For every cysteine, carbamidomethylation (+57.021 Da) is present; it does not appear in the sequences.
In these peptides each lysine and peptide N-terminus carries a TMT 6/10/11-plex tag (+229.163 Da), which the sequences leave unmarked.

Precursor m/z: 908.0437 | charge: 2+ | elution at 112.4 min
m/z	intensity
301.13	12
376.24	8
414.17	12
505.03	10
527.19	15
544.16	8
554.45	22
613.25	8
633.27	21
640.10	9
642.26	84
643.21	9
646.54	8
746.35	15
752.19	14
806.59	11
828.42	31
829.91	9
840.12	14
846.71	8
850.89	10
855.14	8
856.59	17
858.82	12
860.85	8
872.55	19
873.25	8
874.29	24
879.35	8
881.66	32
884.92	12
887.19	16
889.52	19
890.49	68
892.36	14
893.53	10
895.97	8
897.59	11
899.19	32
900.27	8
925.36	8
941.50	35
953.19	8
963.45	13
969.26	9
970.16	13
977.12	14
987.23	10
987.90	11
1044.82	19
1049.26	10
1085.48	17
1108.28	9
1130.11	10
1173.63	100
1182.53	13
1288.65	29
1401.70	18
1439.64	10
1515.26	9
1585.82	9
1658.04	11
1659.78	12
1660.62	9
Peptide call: ALIDWIQLQEK
Match confidence: 99%
Modifications: only the fixed ones; Molecular formula: C79[13C]8H141N17[15N]2O22; Monoisotopic mass: 1814.0708 Da; Precursor mass error: +1.1 ppm; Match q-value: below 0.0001; Source protein: S phase cyclin A-associated protein in the ER (Scaper, F8VQ70); Position in protein: 145-155; Order taken from the database: Q9-E10
Fragment matches:
- y1, 376.24
- y3, 633.27
- y4, 746.35
- y5, 874.29
- y7, 1173.63
- y8, 1288.65
- y9, 1401.70
- b1, 301.13
- b2, 414.17
- b3, 527.19
- b4, 642.26
- b5, 828.42
- b6, 941.50
- b8, 1182.53
- b10, 1439.64
- parent-H2O++, 899.19
- b4 isotope, 643.21

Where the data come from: The origin of the sample is Mus musculus. Enzymatic digestion was performed using trypsin. The experiment used CID for fragmentation. Fragments were measured at unit resolution, so match them within 0.5 m/z.